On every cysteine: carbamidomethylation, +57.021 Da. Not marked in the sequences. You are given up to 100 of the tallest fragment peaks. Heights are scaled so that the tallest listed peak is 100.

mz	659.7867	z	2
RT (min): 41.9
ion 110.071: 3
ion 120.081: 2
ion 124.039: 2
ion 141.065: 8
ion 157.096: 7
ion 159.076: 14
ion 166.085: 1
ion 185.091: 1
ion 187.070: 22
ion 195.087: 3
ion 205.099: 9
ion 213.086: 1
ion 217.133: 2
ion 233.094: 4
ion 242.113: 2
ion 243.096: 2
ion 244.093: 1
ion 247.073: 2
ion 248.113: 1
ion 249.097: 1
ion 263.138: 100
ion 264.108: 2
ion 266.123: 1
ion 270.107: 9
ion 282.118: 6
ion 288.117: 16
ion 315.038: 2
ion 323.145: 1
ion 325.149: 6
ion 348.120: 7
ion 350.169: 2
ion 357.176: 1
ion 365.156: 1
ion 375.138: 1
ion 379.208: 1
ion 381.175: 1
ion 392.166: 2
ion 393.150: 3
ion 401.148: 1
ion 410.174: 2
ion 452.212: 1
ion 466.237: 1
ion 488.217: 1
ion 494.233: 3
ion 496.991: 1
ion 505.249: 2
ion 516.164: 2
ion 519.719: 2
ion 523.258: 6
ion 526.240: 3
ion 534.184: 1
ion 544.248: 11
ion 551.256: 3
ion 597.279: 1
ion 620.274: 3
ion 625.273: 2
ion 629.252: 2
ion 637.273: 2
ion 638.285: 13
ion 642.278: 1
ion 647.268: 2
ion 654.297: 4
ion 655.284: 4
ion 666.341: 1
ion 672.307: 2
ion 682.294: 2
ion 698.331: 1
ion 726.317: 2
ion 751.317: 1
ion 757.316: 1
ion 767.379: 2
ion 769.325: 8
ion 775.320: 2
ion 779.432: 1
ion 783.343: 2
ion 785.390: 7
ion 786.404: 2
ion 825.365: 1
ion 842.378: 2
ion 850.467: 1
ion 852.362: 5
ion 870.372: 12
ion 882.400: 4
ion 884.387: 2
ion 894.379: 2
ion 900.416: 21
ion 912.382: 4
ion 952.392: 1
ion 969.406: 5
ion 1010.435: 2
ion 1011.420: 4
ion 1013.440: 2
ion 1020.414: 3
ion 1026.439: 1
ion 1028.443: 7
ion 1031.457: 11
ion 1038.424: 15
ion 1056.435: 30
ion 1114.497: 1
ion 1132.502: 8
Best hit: GETMDLQHGSPF
Estimated confidence: very strong
Other candidates: -
PTMs: none
Backbone bonds with an ion: 10 of 11
Order not shown by the fragments: G1-E2
Identified fragments: 110.071: immonium H, 120.081: immonium F, 157.096: internal SP-CO, 159.076: a(2), 166.085: y(1), 185.091: internal SP, 187.070: b(2), 195.087: internal HG, 205.099: internal TM-CO, 233.094: internal TM, 242.113: internal GSP, 247.073: internal MD, 263.138: y(2), 264.108: internal HGS-H2O, 266.123: internal QH, 270.107: b(3)-H2O, 282.118: internal HGS, 288.117: b(3), 323.145: internal QHG, 348.120: internal TMD, 350.169: y(3), 357.176: internal DLQ, 379.208: internal LQH, 401.148: b(4)-H2O, 410.174: internal QHGS, 488.217: internal MDLQ, 494.233: internal DLQH, 519.719: b(10)-H2O++, 526.240: y(5)-H2O, 534.184: b(5), 544.248: y(5), 629.252: b(6)-H2O, 647.268: b(6), 654.297: y(6)-H2O, 655.284: y(6)-NH3, 672.307: y(6), 757.316: b(7)-H2O, 767.379: y(7)-H2O, 775.320: b(7), 785.390: y(7), 882.400: y(8)-H2O, 884.387: a(8), 894.379: b(8)-H2O, 900.416: y(8), 912.382: b(8), 969.406: b(9), 1013.440: y(9)-H2O, 1028.443: a(10), 1031.457: y(9), 1038.424: b(10)-H2O, 1056.435: b(10), 1114.497: y(10)-H2O, 1132.502: y(10)

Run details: Sample species: Homo sapiens. The technique used to fragment the peptides was HCD.